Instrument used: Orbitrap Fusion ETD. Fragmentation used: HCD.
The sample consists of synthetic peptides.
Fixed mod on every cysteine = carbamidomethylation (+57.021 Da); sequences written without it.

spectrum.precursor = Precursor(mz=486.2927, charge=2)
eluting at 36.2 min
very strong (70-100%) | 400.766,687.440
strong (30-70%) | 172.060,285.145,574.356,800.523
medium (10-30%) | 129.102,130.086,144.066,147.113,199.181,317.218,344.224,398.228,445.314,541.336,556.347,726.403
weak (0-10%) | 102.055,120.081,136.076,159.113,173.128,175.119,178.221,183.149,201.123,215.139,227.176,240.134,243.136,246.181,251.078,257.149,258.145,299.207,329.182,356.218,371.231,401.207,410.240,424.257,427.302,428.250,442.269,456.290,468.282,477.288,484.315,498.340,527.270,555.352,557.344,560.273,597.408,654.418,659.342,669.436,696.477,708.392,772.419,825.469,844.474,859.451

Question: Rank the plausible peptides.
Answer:
- [Acetyl]-EILEKAVK: 0.90

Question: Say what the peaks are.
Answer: y1 (147.113); y2 (246.181); y3 (317.218); y4 (445.314); y5 (574.356); y6 (687.440); y6 2+ (344.224); y7 (800.523); y7 2+ (400.766); b1 (172.060); b2 (285.145); b3 (398.228); b4 (527.270); b6 (726.403); b7 (825.469); y1-H2O (129.102); y1-NH3 (130.086); y3-H2O (299.207); y4-H2O (427.302); y5-H2O (556.347); y6-H2O (669.436); b6-H2O (708.392); a1 (144.066); a2 (257.149); parent-H2O 2+ (477.288); internal IL-CO (199.181); internal LE-CO (215.139); internal IL (227.176); internal EK-H2O (240.134); internal LE (243.136); internal EK (258.145); internal EKA (329.182); internal ILE (356.218); internal LEK (371.231); internal EKAV (428.250); internal LEKA (442.269); internal ILEK (484.315); immonium E (102.055)

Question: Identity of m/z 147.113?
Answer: m/z 147.113, ion y1, the last residue (K), charge 1+.

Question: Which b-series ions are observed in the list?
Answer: b1, b2, b3, b4, b6 and b7.

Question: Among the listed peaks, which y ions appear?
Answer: y1, y2, y3, y4, y5, y6 and y7.